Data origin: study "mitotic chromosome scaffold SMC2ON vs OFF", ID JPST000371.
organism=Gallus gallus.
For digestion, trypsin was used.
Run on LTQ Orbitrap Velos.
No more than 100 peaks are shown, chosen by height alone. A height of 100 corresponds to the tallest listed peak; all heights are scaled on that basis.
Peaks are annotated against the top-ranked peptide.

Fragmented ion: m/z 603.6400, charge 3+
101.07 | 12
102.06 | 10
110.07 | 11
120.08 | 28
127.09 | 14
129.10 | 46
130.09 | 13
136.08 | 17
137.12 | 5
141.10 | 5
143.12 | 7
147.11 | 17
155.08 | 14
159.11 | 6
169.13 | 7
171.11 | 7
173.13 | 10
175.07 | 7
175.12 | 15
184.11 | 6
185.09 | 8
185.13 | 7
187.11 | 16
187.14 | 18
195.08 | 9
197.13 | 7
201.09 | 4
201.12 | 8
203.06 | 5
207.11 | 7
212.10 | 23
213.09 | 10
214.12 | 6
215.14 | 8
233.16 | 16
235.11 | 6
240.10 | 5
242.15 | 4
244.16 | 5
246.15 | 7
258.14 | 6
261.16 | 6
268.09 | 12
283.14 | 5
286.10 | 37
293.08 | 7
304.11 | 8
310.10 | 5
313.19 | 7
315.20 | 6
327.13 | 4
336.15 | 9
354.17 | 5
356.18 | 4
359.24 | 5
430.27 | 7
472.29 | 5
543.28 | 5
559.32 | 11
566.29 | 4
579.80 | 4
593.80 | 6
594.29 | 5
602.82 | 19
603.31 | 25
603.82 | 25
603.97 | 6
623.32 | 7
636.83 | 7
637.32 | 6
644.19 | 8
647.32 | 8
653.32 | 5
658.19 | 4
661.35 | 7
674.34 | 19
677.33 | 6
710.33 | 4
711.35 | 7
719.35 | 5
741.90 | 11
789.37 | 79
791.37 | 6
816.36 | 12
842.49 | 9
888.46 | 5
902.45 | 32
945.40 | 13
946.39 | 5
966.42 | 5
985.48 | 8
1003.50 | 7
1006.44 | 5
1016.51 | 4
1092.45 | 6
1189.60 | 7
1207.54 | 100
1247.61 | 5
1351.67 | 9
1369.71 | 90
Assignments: immonium Q = 101.07, immonium E = 102.06, y1-H2O = 129.10, y1-NH3 = 130.09, y1 = 147.11, a2 = 184.11, b2-NH3 = 195.08, b2 = 212.10, y2-NH3 = 258.14, b3-NH3 = 310.10, b3 = 327.13, y10^2+ = 579.80, y11^2+ = 636.83, y5 = 661.35, y13^2+ = 741.90, b10-NH3 = 1003.50, y12-H2O = 1351.67, y12 = 1369.71
Peptide: NPDLPNAAQVQKEEQK
Confidence: 90%
Theoretical neutral mass: 1807.9064 Da
Mass error: -4.6 ppm
Explained intensity: 24%
Bonds covered: 7 of 15
Protein match: SNF2 related chromatin remodeling ATPase 1 (SMARCA1, A0A8V0YU45)
Protein positions: 779-794
Precursor neutral mass: 1807.898 Da